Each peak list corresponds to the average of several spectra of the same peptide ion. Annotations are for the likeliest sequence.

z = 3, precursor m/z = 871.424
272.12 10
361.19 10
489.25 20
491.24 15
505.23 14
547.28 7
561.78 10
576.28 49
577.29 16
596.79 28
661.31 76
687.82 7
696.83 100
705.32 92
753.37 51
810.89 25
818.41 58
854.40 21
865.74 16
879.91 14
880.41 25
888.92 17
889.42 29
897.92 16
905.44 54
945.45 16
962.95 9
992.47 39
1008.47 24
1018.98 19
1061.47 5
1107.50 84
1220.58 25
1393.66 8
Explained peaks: b(13)(2+) 696.83, y(5) 705.32, y(9) 1107.50, b(12)(2+) 661.31, y(6) 818.41, y(7) 905.44, b(14)(2+) 753.37, y(4) 576.28, y(8) 992.47, b(17)-H2O(2+) iso1 889.42, b(11)(2+) 596.79, y(10) 1220.58, b(15)(2+) 810.89, b(9) 1008.47, b(16)(2+) 854.40, y(3) 489.25, b(19)(2+) 1018.98, b(17)-H2O(2+) 888.92, y(4) iso1 577.29, b(18)-H2O(2+) 945.45, precursor-NH3(3+) 865.74, b(17)(2+) 897.92, AEA internal 272.12, y(2) 361.19, b(13)-H2O(2+) 687.82
Suggested sequence: SLADEHNQLIAEAIDSSIESQWR
Confidence: secure, 99%
Runners-up: n/a
Elemental formula: C111H174N32O41
Calculated mass: 2611.2514 Da
Share of listed intensity explained: 89%
Protein: Growth-regulating factor 1 (GRF1, A0A060D764)
Residues whose order the peaks leave open: S1-L9, I10-A11, W22-R23

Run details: Species of origin: Zea mays. These are CID spectra.